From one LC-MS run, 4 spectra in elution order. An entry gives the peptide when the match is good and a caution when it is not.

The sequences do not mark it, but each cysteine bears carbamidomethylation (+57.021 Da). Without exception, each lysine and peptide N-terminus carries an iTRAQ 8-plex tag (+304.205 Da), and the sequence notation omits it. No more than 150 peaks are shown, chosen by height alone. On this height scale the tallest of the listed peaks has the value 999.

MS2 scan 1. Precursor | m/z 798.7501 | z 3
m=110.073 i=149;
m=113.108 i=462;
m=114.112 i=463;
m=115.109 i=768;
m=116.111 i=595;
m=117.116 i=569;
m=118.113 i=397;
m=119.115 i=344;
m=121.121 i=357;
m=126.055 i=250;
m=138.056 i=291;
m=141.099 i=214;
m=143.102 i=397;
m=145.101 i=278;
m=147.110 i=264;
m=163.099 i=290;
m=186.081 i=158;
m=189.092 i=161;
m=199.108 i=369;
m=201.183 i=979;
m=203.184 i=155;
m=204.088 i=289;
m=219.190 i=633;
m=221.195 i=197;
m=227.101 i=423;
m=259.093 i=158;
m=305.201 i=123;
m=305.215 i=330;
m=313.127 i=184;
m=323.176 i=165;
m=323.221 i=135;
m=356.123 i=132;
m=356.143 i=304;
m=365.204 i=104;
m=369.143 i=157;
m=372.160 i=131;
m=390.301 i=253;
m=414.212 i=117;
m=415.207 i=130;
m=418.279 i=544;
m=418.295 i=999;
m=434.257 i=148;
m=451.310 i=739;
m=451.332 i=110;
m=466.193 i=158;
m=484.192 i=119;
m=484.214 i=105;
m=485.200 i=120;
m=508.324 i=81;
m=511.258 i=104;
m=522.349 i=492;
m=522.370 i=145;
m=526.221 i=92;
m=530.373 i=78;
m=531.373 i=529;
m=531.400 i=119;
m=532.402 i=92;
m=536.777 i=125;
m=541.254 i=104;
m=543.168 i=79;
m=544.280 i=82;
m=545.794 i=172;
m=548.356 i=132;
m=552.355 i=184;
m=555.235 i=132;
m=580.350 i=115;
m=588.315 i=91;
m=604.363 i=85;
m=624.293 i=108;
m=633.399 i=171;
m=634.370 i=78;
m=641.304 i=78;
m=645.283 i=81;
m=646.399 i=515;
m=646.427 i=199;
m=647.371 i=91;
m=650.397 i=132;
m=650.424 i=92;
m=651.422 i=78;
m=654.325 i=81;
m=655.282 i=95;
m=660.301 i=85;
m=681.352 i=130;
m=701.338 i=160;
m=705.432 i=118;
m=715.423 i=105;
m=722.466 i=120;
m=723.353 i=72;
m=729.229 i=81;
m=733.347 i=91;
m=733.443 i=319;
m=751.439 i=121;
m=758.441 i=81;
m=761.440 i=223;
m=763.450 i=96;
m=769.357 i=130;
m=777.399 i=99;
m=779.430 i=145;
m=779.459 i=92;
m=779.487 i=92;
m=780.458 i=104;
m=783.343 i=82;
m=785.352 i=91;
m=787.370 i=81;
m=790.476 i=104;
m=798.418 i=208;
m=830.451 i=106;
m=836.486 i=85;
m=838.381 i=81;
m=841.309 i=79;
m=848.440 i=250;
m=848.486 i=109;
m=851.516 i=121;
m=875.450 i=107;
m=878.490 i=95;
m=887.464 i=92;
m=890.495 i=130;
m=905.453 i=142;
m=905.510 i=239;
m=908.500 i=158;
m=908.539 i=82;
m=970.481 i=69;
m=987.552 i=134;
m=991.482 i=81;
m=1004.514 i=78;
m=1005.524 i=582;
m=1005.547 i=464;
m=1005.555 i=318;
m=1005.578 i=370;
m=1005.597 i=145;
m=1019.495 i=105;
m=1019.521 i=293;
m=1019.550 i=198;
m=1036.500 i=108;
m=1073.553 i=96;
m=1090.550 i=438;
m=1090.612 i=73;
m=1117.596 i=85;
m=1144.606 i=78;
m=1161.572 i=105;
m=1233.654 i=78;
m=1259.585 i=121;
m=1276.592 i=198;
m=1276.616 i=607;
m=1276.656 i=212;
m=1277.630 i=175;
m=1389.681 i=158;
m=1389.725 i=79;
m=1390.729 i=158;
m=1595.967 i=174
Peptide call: IIDSN(deam)GNAADLPEEQAK, probability 85% / IIDSNGN(deam)AADLPEEQAK, probability 15%
Too few site-determining ions to place the modification firmly.
Modified residues: deamidation on N5; Calculated mass: 2393.2536 Da; Backbone bonds with an ion: 14 of 16; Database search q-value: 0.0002
What each peak is (best match):
451.310: y1
522.349: y2
650.397: y3
779.459: y4
908.500: y5
1005.555: y6
1233.654: y8
418.295: b1
531.373: b2
646.399: b3
733.443: b4
1019.521: b7
1090.550: b8
1161.572: b9
1276.616: b10
1389.681: b11
761.440: y4-H2O
890.495: y5-H2O
987.552: y6-H2O
715.423: b4-H2O
830.451: b5-H2O
887.464: b6-H2O
1073.553: b8-NH3
1259.585: b10-NH3
390.301: a1
705.432: a4
356.143: int. PEE
555.235: int. PEEQA
113.108: reporter
114.112: reporter
115.109: reporter
116.111: reporter
117.116: reporter
118.113: reporter
119.115: reporter
121.121: reporter
1277.630: b10 13C

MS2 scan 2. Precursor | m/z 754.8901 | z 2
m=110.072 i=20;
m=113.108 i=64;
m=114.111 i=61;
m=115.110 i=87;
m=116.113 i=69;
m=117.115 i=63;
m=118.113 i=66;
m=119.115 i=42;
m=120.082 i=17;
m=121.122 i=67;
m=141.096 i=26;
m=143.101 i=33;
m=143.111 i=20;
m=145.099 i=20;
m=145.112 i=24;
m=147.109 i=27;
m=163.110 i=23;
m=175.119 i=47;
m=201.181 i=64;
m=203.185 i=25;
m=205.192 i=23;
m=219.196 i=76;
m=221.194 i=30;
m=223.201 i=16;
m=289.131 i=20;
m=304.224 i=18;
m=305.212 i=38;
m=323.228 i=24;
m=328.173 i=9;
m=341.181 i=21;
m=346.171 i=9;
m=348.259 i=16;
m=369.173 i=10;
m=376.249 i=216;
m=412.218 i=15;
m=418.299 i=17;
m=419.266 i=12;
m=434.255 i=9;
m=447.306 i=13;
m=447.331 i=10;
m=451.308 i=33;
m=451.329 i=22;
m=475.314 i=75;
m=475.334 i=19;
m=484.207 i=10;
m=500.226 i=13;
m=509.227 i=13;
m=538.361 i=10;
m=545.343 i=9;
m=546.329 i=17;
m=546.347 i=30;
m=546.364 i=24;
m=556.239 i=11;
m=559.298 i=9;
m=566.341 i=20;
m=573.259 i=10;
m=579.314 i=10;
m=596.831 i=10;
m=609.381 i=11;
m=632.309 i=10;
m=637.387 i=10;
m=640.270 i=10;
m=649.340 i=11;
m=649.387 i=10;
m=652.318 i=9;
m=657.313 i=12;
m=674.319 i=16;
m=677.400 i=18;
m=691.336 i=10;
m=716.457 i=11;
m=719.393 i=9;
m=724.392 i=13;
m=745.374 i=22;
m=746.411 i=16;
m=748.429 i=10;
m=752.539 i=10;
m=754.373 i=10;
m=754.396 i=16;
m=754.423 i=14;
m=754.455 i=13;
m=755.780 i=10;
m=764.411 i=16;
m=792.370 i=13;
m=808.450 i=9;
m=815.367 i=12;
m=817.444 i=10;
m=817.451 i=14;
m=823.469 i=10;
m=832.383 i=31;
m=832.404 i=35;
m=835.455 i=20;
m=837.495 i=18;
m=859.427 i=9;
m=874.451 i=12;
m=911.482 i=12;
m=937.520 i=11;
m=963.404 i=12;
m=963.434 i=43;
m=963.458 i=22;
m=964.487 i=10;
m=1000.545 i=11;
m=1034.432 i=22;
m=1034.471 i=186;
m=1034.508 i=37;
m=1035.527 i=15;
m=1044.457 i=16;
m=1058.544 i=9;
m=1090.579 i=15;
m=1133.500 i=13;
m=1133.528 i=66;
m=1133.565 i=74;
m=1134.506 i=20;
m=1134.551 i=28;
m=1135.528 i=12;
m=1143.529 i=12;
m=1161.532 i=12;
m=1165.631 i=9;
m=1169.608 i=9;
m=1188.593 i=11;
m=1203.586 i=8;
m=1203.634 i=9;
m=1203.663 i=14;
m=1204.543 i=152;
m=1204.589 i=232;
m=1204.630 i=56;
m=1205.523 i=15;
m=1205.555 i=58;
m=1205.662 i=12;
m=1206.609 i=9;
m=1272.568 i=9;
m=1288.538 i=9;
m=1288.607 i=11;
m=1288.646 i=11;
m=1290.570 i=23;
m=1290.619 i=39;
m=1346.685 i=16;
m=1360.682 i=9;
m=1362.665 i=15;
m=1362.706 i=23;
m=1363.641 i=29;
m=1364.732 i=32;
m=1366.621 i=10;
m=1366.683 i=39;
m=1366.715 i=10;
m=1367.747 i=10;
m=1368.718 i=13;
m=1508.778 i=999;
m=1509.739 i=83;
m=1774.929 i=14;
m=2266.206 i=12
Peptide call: AVAMSATD(-h2o)GLMR, probability 50% / AVAMSAT(-h2o)DGLMR, probability 35%
Too few site-determining ions to place the modification firmly.
What each peak is (best match):
175.119: y1
674.319: y6
745.374: y7
832.404: y8
963.434: y9
1034.471: y10
1133.528: y11
376.249: b1
475.314: b2
546.347: b3
677.400: b4
764.411: b5
835.455: b6
1203.634: b10
289.131: y2-NH3
657.313: y6-NH3
815.367: y8-NH3
509.227: y10-NH3^2+
746.411: b5-H2O
817.451: b6-H2O
348.259: a1
447.331: a2
1508.778: precursor
369.173: int. TD(-h2o)GL
305.212: tag ion
113.108: reporter
114.111: reporter
115.110: reporter
116.113: reporter
117.115: reporter
118.113: reporter
119.115: reporter
121.122: reporter

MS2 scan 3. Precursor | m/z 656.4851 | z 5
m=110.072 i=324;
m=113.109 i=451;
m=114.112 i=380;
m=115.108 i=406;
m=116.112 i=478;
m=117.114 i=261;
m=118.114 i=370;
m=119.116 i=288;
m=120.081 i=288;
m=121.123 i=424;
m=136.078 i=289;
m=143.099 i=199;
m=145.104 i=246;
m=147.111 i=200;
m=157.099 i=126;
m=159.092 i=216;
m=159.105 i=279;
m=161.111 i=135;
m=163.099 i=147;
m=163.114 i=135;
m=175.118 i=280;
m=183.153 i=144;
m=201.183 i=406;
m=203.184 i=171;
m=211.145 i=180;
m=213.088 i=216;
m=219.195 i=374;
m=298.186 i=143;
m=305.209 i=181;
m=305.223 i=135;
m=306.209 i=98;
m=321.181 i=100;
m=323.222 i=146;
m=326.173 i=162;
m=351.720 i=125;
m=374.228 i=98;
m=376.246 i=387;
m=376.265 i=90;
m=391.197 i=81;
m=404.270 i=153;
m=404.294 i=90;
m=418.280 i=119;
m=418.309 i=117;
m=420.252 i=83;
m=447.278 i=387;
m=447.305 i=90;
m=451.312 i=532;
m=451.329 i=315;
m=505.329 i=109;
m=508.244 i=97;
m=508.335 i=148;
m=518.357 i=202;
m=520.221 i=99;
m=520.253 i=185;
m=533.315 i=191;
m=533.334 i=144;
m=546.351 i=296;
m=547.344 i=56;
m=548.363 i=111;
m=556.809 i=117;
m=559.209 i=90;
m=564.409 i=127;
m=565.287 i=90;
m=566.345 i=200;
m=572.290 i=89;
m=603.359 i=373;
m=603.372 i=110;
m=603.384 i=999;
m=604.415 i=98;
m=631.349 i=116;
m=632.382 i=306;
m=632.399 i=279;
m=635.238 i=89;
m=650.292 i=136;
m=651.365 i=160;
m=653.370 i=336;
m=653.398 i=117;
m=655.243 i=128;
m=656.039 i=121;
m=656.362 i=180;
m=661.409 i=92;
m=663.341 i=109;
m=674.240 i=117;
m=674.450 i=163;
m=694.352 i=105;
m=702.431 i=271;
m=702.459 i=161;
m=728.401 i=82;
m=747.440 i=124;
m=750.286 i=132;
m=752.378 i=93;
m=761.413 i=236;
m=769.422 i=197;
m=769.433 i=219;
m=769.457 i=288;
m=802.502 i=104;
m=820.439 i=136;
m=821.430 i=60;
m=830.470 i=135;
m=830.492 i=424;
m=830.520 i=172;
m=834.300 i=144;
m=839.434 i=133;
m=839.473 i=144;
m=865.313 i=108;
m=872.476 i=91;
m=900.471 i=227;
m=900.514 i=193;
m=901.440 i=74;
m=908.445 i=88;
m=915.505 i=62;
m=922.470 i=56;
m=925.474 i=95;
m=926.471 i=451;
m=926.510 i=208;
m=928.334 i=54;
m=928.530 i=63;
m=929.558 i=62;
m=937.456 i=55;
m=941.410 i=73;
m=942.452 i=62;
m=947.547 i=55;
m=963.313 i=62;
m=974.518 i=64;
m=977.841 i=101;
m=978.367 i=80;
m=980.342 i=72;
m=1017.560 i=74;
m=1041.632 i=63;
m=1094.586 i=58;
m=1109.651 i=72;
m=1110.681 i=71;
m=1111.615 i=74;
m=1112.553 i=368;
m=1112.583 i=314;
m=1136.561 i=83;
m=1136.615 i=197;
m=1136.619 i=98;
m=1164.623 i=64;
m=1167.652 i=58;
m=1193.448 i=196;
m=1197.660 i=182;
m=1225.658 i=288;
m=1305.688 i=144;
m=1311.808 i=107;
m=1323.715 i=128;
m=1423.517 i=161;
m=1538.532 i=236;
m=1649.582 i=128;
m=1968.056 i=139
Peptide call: VEVHMPDLVTGEEN(deam)DDGRDDDDESER, probability 80% / VEVHMPDLVTGEENDDGRDDDDESER with an M+1 precursor, probability 15%
Deamidation and a 13C precursor both add about 1 Da.
What each peak is (best match):
175.118: y1
391.197: y3
750.286: y6
865.313: y7
980.342: y8
1193.448: y10
1423.517: y12
1538.532: y13
834.300: y14^2+
977.841: y17^2+
533.315: b2
632.399: b3
769.457: b4
1112.583: b7
1225.658: b8
963.313: y8-NH3
1649.582: y14-H2O
505.329: a2
1197.660: a8
110.072: Imm-H
305.209: tag ion
113.109: reporter
114.112: reporter
115.108: reporter
116.112: reporter
117.114: reporter
118.114: reporter
119.116: reporter
121.123: reporter

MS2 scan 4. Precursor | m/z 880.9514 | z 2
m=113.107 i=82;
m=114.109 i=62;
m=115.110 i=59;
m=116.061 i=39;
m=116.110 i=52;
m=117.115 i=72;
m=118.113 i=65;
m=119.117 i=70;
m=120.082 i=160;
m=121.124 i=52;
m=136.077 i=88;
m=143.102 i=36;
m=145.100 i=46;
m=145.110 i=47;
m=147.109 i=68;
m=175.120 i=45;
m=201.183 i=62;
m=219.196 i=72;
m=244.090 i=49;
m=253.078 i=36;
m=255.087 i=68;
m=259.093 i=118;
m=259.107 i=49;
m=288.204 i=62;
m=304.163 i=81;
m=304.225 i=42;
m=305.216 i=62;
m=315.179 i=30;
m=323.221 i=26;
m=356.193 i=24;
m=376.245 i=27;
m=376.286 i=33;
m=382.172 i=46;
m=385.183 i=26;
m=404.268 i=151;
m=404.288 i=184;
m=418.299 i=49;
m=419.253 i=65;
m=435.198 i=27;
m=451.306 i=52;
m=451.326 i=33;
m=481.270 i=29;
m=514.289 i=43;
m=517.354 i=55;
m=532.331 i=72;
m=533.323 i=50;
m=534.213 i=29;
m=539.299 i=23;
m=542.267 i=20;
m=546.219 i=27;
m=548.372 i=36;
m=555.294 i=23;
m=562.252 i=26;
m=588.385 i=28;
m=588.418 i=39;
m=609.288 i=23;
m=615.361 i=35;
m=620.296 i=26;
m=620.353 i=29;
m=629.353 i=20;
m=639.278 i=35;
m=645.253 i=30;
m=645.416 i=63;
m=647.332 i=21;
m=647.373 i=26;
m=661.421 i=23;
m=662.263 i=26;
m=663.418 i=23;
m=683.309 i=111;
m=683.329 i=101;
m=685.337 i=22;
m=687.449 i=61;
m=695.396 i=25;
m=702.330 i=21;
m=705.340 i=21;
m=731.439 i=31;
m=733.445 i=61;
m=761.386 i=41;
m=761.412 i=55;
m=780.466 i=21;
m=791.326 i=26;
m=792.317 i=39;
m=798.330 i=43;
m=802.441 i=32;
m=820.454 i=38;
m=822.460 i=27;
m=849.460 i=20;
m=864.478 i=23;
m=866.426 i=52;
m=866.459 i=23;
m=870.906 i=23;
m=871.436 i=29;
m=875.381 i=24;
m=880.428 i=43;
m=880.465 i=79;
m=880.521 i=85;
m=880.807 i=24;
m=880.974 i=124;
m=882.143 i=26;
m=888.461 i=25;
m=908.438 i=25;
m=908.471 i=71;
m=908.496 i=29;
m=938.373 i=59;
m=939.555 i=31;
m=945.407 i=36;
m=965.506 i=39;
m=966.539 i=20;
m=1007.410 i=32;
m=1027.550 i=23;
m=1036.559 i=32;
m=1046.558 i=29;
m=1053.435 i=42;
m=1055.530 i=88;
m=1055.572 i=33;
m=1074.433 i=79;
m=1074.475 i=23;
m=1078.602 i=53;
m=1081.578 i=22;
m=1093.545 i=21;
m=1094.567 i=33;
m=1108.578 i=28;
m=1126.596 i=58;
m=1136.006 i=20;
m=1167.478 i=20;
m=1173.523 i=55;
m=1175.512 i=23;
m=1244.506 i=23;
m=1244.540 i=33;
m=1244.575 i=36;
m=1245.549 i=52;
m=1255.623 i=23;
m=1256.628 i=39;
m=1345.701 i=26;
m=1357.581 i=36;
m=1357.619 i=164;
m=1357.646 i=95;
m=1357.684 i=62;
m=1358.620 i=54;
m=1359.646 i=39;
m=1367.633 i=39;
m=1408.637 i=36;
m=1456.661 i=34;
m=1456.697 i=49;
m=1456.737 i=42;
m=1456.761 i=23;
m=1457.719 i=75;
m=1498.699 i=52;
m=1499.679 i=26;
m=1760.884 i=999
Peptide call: VIAVEFDTFYD(-h2o)R, probability 35%
What each peak is:
175.120: y1
435.198: y3
683.309: y5
798.330: y6
945.407: y7
1074.433: y8
1173.523: y9
1244.575: y10
1357.646: y11
404.288: b1
1078.602: b7
376.286: a1
136.077: Imm-Y
113.107: reporter
114.109: reporter
115.110: reporter
116.110: reporter
117.115: reporter
118.113: reporter
119.117: reporter

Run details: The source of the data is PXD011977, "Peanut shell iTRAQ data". The sample under study is from Arachis hypogaea. Sample details: run type: fraction series; material: shell; extract: high-pH reversed-phase peptide fraction; itraq channels: mixed treatment conditions. Digest: trypsin. Acquired on TripleTOF 5600.